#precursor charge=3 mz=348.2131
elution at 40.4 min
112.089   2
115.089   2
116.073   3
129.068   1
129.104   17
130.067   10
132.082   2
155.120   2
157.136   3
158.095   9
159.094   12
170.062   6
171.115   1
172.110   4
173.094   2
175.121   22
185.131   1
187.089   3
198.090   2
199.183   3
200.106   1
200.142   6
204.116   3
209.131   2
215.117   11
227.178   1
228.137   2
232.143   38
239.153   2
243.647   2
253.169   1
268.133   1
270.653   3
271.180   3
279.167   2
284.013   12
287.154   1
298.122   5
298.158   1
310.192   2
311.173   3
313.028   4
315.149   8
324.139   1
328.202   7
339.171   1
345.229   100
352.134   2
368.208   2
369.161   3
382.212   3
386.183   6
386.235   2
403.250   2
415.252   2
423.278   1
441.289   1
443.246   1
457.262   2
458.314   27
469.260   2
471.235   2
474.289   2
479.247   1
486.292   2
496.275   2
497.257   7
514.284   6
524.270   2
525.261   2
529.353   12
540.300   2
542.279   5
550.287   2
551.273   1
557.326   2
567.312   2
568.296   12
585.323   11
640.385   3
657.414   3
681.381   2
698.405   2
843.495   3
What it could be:
* AKWQALLGR (confidence 98%)
Formula: C48H79N15O11; Calculated monoisotopic mass: 1041.6083 Da; Explained intensity: 69%; Protein match: Interleukin-17 receptor A (IL17RA, Q96F46); Position in protein: 453-461; Residues whose order the peaks leave open: A1-K2
Peaks accounted for:
m/z 112.089: imm(R-NH3)
m/z 157.136: internal AL-CO
m/z 158.095: y1-NH3
m/z 159.094: imm(W)
m/z 171.115: internal LG
m/z 172.110: internal QA-CO
m/z 175.121: y1
m/z 185.131: internal AL
m/z 199.183: internal LL-CO
m/z 200.106: internal QA
m/z 200.142: b2
m/z 215.117: y2-NH3
m/z 227.178: internal LL
m/z 232.143: y2
m/z 287.154: internal WQ-CO
m/z 315.149: internal WQ
m/z 328.202: y3-NH3
m/z 345.229: y3
m/z 441.289: y4-NH3
m/z 443.246: internal KWQ
m/z 458.314: y4
m/z 486.292: a4
m/z 496.275: b4-H2O
m/z 497.257: b4-NH3
m/z 514.284: b4
m/z 529.353: y5
m/z 557.326: a5
m/z 567.312: b5-H2O
m/z 568.296: b5-NH3
m/z 585.323: b5
m/z 640.385: y6-NH3
m/z 657.414: y6
m/z 681.381: b6-NH3
m/z 698.405: b6
m/z 843.495: y7

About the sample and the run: Biological source: Homo sapiens. The peptides result from digestion with trypsin. The peptide ions were fragmented by HCD.